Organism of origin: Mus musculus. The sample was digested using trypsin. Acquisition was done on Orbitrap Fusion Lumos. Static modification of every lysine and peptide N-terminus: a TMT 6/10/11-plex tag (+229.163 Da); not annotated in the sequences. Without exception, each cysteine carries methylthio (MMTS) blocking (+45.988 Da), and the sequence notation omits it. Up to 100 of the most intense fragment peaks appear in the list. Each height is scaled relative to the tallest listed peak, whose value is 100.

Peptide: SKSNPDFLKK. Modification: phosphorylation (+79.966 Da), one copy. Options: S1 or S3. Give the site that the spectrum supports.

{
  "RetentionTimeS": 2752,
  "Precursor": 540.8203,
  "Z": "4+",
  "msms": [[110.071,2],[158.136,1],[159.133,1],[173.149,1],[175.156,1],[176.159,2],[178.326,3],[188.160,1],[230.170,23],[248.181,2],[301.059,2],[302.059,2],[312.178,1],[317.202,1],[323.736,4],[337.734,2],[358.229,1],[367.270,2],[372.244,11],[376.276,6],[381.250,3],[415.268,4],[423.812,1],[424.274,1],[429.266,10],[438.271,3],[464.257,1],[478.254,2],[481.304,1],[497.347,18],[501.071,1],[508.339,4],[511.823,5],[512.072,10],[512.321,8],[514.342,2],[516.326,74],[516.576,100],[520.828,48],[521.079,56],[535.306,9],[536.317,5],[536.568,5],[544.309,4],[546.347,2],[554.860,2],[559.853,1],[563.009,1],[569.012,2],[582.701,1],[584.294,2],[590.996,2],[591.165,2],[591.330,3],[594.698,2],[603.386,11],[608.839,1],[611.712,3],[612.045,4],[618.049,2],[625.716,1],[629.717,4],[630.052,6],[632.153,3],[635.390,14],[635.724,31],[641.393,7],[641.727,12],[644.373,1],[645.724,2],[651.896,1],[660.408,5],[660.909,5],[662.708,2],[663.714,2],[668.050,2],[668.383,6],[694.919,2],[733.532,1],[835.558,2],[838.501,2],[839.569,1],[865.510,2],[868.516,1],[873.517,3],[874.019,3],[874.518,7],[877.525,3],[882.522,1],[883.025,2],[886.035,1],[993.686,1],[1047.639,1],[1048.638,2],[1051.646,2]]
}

Modified at S3: SKS[Phospho]NPDFLKK. ion(s): b1 at 317.202 and b2++ at 337.734 | fits: S3 | does not fit: S1.

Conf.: 99%
Assignments: 376.276 (y1) | 733.532 (y2) | 367.270 (y2++) | 423.812 (y3++) | 993.686 (y4) | 497.347 (y4++) | 554.860 (y5++) | 603.386 (y6++) | 660.408 (y7++) | 317.202 (b1) | 337.734 (b2++) | 478.254 (b4++) | 584.294 (b6++) | 546.347 (y5-NH3++) | 651.896 (y7-NH3++) | 694.919 (y8-H3PO4++) | 372.244 (b3-H3PO4++) | 429.266 (b4-H3PO4++) | 535.306 (b6-H3PO4++) | 608.839 (b7-H3PO4++) | 516.326 (parent-H3PO4++++) | 536.317 (parent-H2O++++) | 536.568 (parent-NH3++++) | 230.170 (whole tag) | 516.576 (parent-H3PO4++++ isotope) | 660.909 (y7++ isotope)